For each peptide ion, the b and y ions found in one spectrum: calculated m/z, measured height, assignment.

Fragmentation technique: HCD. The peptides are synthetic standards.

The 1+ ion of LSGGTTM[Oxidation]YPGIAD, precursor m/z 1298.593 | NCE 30
472.240	999	y(5)
635.304	478	y(6)
664.297	156	b(7)
782.339	97	y(7)
827.360	172	b(8)
981.435	79	b(10)
1094.519	66	b(11)

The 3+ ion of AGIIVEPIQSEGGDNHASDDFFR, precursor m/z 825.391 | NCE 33
175.119	337	y(1)
242.150	999	b(3)
322.187	57	y(2)
355.234	327	b(4)
454.302	103	b(5)
469.256	361	y(3)
584.283	200	y(4)
669.279	111	y(12)(2+)
699.310	73	y(5)
777.316	142	y(14)(2+)
786.342	296	y(6)
841.346	181	y(15)(2+)
857.379	260	y(7)
897.888	110	y(16)(2+)
946.414	712	y(17)(2+)
994.438	108	y(8)
1010.935	110	y(18)(2+)
1060.469	98	y(19)(2+)
1108.481	279	y(9)
1337.551	298	y(12)
1466.593	82	y(13)
1553.625	210	y(14)

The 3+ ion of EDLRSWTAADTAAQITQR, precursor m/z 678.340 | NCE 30
175.119	205	y(1)
202.616	11	y(3)(2+)
245.077	25	b(2)
303.178	115	y(2)
323.188	33	y(5)(2+)
358.706	24	y(6)(2+)
404.225	504	y(3)
444.714	49	b(7)(2+)
480.233	78	b(8)(2+)
502.262	16	y(9)(2+)
514.262	48	b(4)
515.751	78	b(9)(2+)
517.309	519	y(4)
573.265	73	b(10)(2+)
601.294	36	b(5)
623.789	233	b(11)(2+)
645.368	624	y(5)
659.307	37	b(12)(2+)
694.826	26	b(13)(2+)
716.405	999	y(6)
758.855	14	b(14)(2+)
760.379	17	y(14)(2+)
787.442	409	y(7)
959.458	290	b(8)
1003.517	204	y(9)
1030.495	192	b(9)
1074.554	77	y(10)
1145.522	188	b(10)
1246.570	45	b(11)
1317.607	50	b(12)
1388.644	43	b(13)

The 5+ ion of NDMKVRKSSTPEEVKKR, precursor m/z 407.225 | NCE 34
175.119	354	y(1)
265.692	297	y(4)(2+)
295.843	226	y(7)(3+)
303.214	243	y(2)
394.735	150	y(6)(2+)
431.309	362	y(3)
443.261	999	y(7)(2+)
515.302	194	y(13)(3+)
530.377	251	y(4)
558.000	190	y(14)(3+)
601.680	101	y(15)(3+)
659.420	290	y(5)
788.462	265	y(6)
885.515	101	y(7)

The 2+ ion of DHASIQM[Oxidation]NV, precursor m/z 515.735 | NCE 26
118.086	65	y(1)
232.129	338	y(2)
253.093	181	b(2)
324.130	139	b(3)
326.656	191	b(6)(2+)
379.165	269	y(3)
400.174	676	b(7)(2+)
411.162	158	b(4)
457.195	209	b(8)(2+)
507.223	254	y(4)
524.246	300	b(5)
620.307	7	y(5)
652.305	999	b(6)
707.339	23	y(6)
799.340	577	b(7)
913.383	244	b(8)

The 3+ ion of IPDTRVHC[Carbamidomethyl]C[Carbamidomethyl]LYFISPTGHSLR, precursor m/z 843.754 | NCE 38
175.119	871	y(1)
211.144	185	b(2)
288.203	125	y(2)
384.212	155	y(7)(2+)
569.315	234	y(5)
570.258	809	b(9)(2+)
626.800	256	b(10)(2+)
670.363	273	y(6)
767.416	768	y(7)
819.447	195	b(7)
854.448	999	y(8)
967.532	551	y(9)
1114.600	407	y(10)
1277.664	242	y(11)

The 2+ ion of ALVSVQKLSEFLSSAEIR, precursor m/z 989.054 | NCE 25
175.119	130	y(1)
185.128	119	b(2)
284.197	100	b(3)
288.203	203	y(2)
371.229	206	b(4)
417.246	78	y(3)
470.297	98	b(5)
488.283	59	y(4)
575.315	151	y(5)
598.356	186	b(6)
662.347	326	y(6)
726.451	140	b(7)
745.417	96	b(14)(2+)
754.409	107	y(13)(2+)
775.431	212	y(7)
803.944	215	y(14)(2+)
839.535	441	b(8)
847.460	489	y(15)(2+)
896.994	302	y(16)(2+)
922.499	308	y(8)
926.567	139	b(9)
1051.542	238	y(9)
1055.609	155	b(10)
1138.574	999	y(10)
1202.678	82	b(11)
1251.658	902	y(11)
1315.762	182	b(12)
1379.753	452	y(12)
1402.794	41	b(13)
1489.826	61	b(14)
1507.812	468	y(13)
1606.880	98	y(14)
1689.906	66	b(16)
1693.912	132	y(15)